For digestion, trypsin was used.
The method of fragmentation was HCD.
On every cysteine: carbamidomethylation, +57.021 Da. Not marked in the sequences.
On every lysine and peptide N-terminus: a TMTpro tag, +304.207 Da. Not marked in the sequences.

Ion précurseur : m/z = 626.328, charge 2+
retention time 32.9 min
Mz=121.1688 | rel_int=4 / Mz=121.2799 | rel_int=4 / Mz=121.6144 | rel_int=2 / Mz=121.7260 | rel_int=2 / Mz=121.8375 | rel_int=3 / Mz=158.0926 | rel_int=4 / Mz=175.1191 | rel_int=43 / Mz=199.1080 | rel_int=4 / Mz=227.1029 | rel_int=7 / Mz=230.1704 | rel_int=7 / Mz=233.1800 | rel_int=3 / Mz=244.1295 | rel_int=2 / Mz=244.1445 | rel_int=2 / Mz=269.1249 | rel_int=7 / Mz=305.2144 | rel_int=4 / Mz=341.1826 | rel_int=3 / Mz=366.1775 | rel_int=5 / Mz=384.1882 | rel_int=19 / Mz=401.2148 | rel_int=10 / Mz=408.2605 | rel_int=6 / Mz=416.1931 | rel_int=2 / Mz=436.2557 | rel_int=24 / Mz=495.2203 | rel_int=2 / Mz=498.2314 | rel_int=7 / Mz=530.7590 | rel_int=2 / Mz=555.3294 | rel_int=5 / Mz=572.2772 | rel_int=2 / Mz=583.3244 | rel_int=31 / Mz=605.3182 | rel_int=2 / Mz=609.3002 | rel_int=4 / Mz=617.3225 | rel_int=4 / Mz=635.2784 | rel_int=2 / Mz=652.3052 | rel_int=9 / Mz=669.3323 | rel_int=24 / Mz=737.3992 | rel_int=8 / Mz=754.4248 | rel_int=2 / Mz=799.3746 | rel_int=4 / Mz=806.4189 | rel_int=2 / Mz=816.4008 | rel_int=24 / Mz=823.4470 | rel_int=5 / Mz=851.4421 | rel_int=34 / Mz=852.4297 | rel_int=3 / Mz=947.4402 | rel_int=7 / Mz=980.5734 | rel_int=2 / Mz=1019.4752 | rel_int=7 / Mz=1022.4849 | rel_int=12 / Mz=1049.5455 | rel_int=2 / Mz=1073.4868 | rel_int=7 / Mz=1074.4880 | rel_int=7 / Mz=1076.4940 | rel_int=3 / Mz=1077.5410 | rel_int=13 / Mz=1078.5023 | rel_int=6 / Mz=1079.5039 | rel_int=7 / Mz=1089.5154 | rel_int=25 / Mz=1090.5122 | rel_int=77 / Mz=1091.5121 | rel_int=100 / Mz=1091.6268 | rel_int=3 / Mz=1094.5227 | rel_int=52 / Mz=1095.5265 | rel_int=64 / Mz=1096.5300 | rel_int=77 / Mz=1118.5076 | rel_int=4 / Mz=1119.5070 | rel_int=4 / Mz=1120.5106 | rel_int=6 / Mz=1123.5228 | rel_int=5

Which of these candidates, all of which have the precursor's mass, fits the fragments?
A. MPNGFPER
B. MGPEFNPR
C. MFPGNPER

Pick C, MFPGNPER. Counting the matched b and y ions gives 6 for A, 4 for B and 10 for C.

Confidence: firm
Ions assigned:
  158.0926 y1-NH3+
  175.1191 y1+
  269.1249 PGN internal
  305.2144 whole tag
  366.1775 PGNP internal
  384.1882 y3-NH3+
  401.2148 y3+
  408.2605 a1+
  416.1931 FPGN internal
  436.2557 b1+
  495.2203 PGNPE internal
  498.2314 y4-NH3+
  555.3294 a2+
  572.2772 y5+
  583.3244 b2+
  617.3225 prec-H2O++
  652.3052 y6-NH3+
  669.3323 y6+
  737.3992 b4+
  799.3746 y7-NH3+
  816.4008 y7+
  823.4470 a5+
  851.4421 b5+
  1049.5455 a7+
  1077.5410 b7+